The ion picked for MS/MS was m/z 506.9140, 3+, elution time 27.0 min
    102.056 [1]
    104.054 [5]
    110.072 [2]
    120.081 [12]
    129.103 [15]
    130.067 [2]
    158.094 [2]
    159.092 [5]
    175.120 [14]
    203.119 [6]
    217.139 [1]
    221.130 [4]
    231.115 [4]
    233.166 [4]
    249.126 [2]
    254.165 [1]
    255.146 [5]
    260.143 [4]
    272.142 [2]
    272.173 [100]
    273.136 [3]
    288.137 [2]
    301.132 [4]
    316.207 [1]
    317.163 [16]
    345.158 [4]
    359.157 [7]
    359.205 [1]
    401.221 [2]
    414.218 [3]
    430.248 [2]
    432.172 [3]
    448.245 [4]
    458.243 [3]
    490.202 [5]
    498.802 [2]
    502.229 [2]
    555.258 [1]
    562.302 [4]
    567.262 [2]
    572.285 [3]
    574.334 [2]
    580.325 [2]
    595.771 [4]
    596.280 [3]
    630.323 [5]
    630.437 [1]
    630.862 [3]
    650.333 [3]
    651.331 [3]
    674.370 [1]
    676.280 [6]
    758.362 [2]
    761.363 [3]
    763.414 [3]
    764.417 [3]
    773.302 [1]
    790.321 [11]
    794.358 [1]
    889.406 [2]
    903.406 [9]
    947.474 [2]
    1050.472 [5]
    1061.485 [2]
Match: GGT(-h2o)FINWMKDDPR
Confidence in the match: 0.80
Could also be: n/a
Observed mass: 1517.720 Da
Peak labels:
* 104.05 = imm M
* 120.08 = imm F
* 158.09 = y1-NH3
* 159.09 = imm W
* 175.12 = y1
* 203.12 = internal T(-h2o)F-CO
* 231.12 = internal T(-h2o)F
* 254.17 = y2-H2O
* 255.15 = y2-NH3
* 260.14 = internal MK
* 272.17 = y2
* 273.14 = internal NW-CO
* 288.14 = internal GT(-h2o)F
* 301.13 = internal NW
* 317.16 = a4
* 345.16 = b4
* 359.16 = internal KDD
* 401.22 = internal GT(-h2o)FI
* 414.22 = internal INW
* 430.25 = a5
* 432.17 = internal NWM
* 458.24 = b5
* 490.20 = internal MKDD
* 502.23 = y4
* 555.26 = b6-NH3
* 572.29 = b6
* 630.32 = y5
* 758.36 = b7
* 761.36 = y6
* 889.41 = b8
* 1061.49 = y8

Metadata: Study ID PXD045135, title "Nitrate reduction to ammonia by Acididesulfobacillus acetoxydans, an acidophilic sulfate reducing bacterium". This one is from Acididesulfobacillus acetoxydans. Conditions of this sample: strain: DSM 29876; material: cells; medium: anoxic basal medium with glycerol and yeast extract; time: mid-exponential phase; treatment: sulfate as electron acceptor (20 mM sulfate). Cleaved with trypsin. The mass spectrometer used was Orbitrap Exploris 480, with HCD as the fragmentation method.